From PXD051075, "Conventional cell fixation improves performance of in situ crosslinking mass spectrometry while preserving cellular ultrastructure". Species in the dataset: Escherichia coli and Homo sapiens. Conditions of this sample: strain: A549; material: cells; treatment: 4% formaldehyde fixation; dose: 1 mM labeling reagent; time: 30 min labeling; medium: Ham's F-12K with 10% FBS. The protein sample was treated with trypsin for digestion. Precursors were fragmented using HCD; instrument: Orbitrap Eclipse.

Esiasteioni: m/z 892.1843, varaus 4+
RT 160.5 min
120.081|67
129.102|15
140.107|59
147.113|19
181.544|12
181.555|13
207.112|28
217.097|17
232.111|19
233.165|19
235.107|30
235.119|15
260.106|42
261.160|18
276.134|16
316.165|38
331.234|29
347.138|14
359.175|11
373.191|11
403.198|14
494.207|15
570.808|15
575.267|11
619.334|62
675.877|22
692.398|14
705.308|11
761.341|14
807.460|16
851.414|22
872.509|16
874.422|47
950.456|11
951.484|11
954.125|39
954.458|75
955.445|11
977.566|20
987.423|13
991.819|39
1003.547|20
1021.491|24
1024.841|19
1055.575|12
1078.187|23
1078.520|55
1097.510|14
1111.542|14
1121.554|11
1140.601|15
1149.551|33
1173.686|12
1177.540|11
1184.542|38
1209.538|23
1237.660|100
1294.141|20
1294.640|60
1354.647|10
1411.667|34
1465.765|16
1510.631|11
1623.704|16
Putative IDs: {"FSVC(cam)VLGDQQHC(cam)DEAK(prop)AVDIPHMDIEALK(prop)K": 0.30}
Measured neutral mass: 3564.708 Da
Assigned peaks: 120.081 [immonium F], 129.102 [y(1)-H2O], 147.113 [y(1)], 207.112 [a(2)], 217.097 [b(2)-H2O], 232.111 [int VC(cam)-CO], 235.107 [b(2)], 235.119 [int PH], 260.106 [int VC(cam)], 316.165 [b(3)-H2O], 331.234 [y(2)], 347.138 [int SVC(cam)], 359.175 [int VC(cam)V], 373.191 [int C(cam)VL], 494.207 [b(4)], 570.808 [y(9)++], 575.267 [b(5)-H2O], 619.334 [y(10)++], 675.877 [y(11)++], 872.509 [y(7)], 954.125 [y(24)+++], 954.458 [y(24)+++ isotope], 991.819 [y(25)+++], 1003.547 [y(8)], 1024.841 [y(26)+++], 1078.187 [y(27)+++], 1078.520 [y(27)+++ isotope], 1140.601 [y(9)], 1237.660 [y(10)], 1465.765 [y(12)]